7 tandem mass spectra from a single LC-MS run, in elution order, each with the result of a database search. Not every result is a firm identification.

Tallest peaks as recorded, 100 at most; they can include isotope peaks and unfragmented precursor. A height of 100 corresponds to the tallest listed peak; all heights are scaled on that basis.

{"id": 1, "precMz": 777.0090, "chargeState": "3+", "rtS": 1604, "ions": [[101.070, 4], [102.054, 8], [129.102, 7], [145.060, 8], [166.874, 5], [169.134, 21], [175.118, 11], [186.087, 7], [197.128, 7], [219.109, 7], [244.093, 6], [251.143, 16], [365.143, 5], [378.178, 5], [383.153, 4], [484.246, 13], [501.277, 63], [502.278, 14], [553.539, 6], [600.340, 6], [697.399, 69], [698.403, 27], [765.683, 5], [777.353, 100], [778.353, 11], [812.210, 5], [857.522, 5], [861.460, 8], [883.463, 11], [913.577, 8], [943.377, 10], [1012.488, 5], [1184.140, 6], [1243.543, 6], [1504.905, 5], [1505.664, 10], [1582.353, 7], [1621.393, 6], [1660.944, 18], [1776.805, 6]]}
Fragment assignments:
697.40  y7+
501.28  y5+
698.40  y7+ 13C
169.13  internal PV-CO
251.14  y5++
502.28  y5+ 13C
484.25  y5-NH3+
175.12  y1+
883.46  y9+
102.05  immonium E
145.06  b2+
186.09  internal GQ
197.13  internal PV
244.09  internal QD
600.34  y6+
1012.49  y10+
101.07  immonium Q
Peptide: GSGQDAEKADQDDEGEPVPGTAR [very likely]

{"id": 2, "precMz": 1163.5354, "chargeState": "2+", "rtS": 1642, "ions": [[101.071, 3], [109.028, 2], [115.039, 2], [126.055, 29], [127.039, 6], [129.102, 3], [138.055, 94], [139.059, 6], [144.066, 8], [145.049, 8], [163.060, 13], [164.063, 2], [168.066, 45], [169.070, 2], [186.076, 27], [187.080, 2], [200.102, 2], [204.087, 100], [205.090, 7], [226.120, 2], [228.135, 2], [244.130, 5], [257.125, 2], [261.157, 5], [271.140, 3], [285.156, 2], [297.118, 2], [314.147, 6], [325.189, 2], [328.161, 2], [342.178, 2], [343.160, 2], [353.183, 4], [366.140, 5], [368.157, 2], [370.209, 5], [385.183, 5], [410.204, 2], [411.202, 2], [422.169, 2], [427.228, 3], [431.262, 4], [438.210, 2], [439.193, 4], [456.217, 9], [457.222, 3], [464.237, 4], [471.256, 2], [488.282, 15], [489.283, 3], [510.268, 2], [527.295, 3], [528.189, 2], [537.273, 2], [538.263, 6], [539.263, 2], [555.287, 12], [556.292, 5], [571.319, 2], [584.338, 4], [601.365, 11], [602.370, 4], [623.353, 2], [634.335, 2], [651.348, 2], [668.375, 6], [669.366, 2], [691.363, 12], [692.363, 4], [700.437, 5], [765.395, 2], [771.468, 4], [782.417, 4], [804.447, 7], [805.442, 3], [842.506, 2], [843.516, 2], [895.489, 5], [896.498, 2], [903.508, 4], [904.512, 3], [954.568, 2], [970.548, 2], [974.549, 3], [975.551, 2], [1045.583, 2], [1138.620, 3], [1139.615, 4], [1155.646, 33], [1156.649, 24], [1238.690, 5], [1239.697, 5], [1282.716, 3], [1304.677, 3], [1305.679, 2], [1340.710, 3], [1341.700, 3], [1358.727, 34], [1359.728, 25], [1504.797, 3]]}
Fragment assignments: none
Peptide: unknown

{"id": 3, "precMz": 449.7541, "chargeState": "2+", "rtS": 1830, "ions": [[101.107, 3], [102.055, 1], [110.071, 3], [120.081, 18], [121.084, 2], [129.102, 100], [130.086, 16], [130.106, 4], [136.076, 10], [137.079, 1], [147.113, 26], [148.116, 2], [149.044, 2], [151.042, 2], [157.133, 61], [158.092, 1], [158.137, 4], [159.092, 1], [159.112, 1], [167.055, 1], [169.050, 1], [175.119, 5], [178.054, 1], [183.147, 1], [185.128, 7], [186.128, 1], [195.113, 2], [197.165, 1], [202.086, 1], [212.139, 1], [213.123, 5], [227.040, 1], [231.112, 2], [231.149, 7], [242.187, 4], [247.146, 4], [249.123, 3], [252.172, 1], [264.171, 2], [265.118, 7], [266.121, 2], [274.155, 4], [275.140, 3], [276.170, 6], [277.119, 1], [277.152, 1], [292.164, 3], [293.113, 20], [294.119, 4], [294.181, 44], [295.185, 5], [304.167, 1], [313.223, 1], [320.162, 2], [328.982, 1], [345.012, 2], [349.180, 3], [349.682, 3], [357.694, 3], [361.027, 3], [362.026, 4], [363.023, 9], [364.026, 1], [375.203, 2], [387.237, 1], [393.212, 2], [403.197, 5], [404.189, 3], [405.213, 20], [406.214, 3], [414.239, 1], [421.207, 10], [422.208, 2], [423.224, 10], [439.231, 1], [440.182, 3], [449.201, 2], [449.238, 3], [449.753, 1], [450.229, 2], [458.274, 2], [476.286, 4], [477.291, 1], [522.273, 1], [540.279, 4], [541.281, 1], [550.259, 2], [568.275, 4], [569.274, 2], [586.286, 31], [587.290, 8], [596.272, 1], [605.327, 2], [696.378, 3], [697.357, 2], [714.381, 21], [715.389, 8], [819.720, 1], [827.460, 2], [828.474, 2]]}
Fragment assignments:
129.10  y1-H2O+
157.13  a2+
294.18  y2+
586.29  y4+
147.11  y1+
714.38  y5+
405.21  y3-H2O+
293.11  internal YE
120.08  immonium F
130.09  y1-NH3+
423.22  y3+
136.08  immonium Y
421.21  internal KYE
715.39  y5+ 13C
587.29  y4+ 13C
265.12  internal YE-CO
185.13  b2+
276.17  y2-H2O+
295.19  y2+ 13C
403.20  internal KYE-H2O
242.19  internal LK
568.28  y4-H2O+
476.29  b4+
130.11  y1-H2O+ 13C
294.12  internal YE 13C
158.14  a2+ 13C
349.18  y5-NH3++
101.11  immonium K
440.18  internal YEF
406.21  y3-H2O+ 13C
292.16  internal KY
249.12  internal EF-CO
357.69  y5++
349.68  y5-NH3++ 13C
458.27  b4-H2O+
605.33  b5+
569.27  y4-H2O+ 13C
148.12  y1+ 13C
121.08  immonium F 13C
422.21  internal KYE 13C
697.36  y5-NH3+
827.46  y6+
264.17  internal KY-CO
266.12  internal YE-CO 13C
277.12  internal EF
102.06  immonium E
477.29  b4+ 13C
277.15  y2-NH3+
313.22  b3+
449.75  prec++
414.24  y6++
137.08  immonium Y 13C
Peptide: ALKYEFK [very likely]

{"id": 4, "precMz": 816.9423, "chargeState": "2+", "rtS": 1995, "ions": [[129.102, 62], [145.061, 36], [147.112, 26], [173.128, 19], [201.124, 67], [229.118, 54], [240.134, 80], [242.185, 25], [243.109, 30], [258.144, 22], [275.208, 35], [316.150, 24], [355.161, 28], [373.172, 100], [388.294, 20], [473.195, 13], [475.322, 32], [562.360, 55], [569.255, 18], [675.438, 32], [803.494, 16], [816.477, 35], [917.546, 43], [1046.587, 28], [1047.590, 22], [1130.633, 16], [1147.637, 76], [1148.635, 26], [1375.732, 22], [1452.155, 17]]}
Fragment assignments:
373.17  b4+
240.13  b3-H2O+
1147.64  y10+
201.12  internal SL
129.10  y1-H2O+
562.36  y5+
229.12  internal LD
917.55  y8+
145.06  b2+
275.21  y2+
475.32  y4+
675.44  y6+
243.11  internal NQ
1046.59  y9+
355.16  b4-H2O+
1148.64  y10+ 13C
147.11  y1+
242.19  internal LK
316.15  internal SLD
1375.73  y12+
1047.59  y9+ 13C
258.14  b3+
388.29  y3+
173.13  internal SL-CO
803.49  y7+
473.20  internal TENQ
Peptide: GSLDITENQLSSLKK [near certain]

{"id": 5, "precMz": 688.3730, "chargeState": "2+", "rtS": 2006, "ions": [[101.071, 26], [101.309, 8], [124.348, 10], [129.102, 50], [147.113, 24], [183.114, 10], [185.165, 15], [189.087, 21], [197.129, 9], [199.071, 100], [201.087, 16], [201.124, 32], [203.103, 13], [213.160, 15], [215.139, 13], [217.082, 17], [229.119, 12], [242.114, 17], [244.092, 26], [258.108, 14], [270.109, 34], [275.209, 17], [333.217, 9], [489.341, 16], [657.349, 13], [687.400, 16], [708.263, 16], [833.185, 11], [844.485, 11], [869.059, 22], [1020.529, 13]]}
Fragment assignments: none
Peptide: no peptide assigned

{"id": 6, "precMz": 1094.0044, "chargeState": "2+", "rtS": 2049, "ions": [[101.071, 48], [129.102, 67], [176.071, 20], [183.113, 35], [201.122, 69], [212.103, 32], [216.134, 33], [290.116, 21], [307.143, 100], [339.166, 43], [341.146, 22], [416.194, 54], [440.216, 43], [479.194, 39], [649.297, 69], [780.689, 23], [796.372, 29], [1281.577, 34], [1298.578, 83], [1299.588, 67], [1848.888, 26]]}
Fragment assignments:
307.14  y2+
1298.58  y12+
649.30  y6+
201.12  a2+
1299.59  y12+ 13C
129.10  y1-H2O+
416.19  internal PGFN
101.07  immonium Q
339.17  b3-H2O+
440.22  b4-H2O+
479.19  y4+
1281.58  y12-NH3+
216.13  internal SK
796.37  y7+
290.12  y2-NH3+
Peptide: EVQTESSKPGFNSFGLGDC(+57.02)K [very likely]

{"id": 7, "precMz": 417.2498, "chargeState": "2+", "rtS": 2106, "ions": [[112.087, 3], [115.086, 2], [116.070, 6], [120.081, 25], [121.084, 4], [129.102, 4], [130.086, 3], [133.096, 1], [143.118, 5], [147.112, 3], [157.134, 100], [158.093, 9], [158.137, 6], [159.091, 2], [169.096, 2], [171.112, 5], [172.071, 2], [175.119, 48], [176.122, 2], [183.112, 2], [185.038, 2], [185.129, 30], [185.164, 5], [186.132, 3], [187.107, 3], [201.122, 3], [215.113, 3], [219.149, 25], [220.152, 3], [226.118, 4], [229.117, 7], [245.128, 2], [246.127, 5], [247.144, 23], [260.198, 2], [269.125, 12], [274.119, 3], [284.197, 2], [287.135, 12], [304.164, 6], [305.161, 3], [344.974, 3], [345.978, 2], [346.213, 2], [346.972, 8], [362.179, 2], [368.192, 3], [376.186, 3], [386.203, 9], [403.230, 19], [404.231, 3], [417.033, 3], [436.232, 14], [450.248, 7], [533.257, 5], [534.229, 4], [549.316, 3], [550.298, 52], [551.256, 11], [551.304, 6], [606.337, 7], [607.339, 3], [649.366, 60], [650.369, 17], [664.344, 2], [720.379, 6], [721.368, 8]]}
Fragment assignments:
157.13  a2+
649.37  y5+
550.30  y4+
175.12  y1+
185.13  b2+
120.08  immonium F
219.15  internal VF-CO
247.14  internal VF
403.23  y3+
650.37  y5+ 13C
287.14  y2-NH3+
158.09  y1-NH3+
386.20  y3-NH3+
229.12  internal VE
551.30  y4+ 13C
304.16  y2+
158.14  a2+ 13C
121.08  immonium F 13C
376.19  internal FVE
220.15  internal VF-CO 13C
186.13  b2+ 13C
112.09  immonium R-NH3
201.12  internal VE-CO
404.23  y3+ 13C
284.20  b3+
176.12  y1+ 13C
346.21  internal VFV
Peptide: AIVFVER [likely]

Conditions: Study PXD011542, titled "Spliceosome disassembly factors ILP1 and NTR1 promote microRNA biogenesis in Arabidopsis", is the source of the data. The sample is from Arabidopsis thaliana. Recorded for this sample: material: flowers; genotype: ILP1-GFP transgenic; treatment: pull-down with ILP1-GFP bait; extract: GFP-Trap immunoprecipitate. For digestion, trypsin was used. Tandem mass spectra were obtained on LTQ Orbitrap Elite by means of HCD fragmentation.